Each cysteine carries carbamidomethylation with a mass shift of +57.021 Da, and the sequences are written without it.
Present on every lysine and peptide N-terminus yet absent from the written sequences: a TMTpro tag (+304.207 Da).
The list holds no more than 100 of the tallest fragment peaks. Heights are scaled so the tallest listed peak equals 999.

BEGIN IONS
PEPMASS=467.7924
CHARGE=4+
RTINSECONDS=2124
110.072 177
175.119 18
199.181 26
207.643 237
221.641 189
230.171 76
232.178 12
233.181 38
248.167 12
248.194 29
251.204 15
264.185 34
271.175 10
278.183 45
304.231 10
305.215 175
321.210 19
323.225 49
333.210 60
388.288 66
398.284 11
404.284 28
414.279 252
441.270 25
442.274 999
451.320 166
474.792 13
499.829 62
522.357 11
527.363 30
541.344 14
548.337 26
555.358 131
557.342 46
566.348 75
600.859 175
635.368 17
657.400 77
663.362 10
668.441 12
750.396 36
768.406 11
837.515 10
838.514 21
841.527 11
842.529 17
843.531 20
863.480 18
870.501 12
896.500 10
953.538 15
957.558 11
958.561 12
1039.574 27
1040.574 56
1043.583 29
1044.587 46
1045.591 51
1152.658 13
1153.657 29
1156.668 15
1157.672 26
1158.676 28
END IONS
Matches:
1. HILSDKDK - very strong
Modifications: only the fixed ones
Molecular formula: C65[13C]21H145N15[15N]6O23
Theoretical neutral mass: 1867.1349 Da
Precursor mass error: +3.0 ppm
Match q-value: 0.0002
Protein match: Protein GPR107 (GPR107, Q5VW38)
Residues: 360-367
Taxon: Homo sapiens
Precursor neutral mass: 1867.140 Da
Residues whose order the peaks leave open: none
Fragment ions:
imm(H): 110.072
b1 2+: 221.641
b2 2+: 278.183
cleaved tag: 305.215
a1: 414.279
b1: 442.274
y1: 451.320
y3 2+: 499.829
a2: 527.363
y2-H2O: 548.337
b2: 555.358
y4 2+: 557.342
y2: 566.348
y5 2+: 600.859
int SDK: 635.368
y6 2+: 657.400
int DKD: 663.362
b3: 668.441
int SDKD: 750.396
b5: 870.501

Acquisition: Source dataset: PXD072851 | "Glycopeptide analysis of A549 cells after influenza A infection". Sample details: organism: Homo sapiens; influenza A virus; strain: A549; material: cells; fraction: F13. enzyme=trypsin. MS2 fragmentation method: HCD.